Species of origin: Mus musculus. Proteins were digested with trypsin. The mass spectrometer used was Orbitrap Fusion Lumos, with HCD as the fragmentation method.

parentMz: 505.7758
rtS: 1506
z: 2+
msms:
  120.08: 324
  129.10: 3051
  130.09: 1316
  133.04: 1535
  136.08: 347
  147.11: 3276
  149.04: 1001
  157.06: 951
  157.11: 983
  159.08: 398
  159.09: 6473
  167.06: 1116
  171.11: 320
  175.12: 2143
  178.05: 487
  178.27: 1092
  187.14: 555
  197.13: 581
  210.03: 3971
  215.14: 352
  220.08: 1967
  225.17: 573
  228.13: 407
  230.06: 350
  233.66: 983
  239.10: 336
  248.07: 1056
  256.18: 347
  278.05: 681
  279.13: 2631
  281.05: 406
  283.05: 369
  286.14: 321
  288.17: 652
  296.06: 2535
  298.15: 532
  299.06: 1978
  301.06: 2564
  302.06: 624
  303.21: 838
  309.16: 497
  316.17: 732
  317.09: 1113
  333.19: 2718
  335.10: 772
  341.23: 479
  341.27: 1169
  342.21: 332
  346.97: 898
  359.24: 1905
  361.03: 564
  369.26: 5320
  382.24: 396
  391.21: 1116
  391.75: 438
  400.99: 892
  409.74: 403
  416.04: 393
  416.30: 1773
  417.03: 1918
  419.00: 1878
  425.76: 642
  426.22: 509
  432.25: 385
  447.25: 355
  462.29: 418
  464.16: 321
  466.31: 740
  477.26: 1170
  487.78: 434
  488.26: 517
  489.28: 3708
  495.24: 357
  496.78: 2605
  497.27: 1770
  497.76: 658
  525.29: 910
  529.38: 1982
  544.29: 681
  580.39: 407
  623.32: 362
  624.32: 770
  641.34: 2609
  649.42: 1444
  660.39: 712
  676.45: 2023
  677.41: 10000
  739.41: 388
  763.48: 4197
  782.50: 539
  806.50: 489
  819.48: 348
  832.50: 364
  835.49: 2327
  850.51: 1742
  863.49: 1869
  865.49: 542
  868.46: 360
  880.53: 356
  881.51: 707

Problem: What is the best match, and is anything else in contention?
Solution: C[+57.0215]SSFLIKR (confidence 99%)

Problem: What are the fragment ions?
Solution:
  120.08 Imm-F
  133.04 a1
  157.11 y1-H2O
  175.12 y1
  220.08 a2
  230.06 b2-H2O
  248.07 b2
  303.21 y2
  317.09 b3-H2O
  335.10 b3
  382.24 y6^2+
  416.30 y3
  425.76 y7^2+
  464.16 b4-H2O
  497.27 prec-NH3^2+
  529.38 y4
  676.45 y5
  763.48 y6
  832.50 y7-H2O
  850.51 y7

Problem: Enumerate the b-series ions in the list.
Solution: b2 and b3.

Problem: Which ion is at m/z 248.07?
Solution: At m/z 248.07: b2, corresponding to the first 2 residues (CS), charge 1+.

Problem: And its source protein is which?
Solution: Large ribosomal subunit protein eL28 (Rpl28, P41105), residues 13 to 20.

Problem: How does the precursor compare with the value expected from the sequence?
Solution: The calculated m/z equals 505.7762; accordingly, the error equals -0.8 ppm.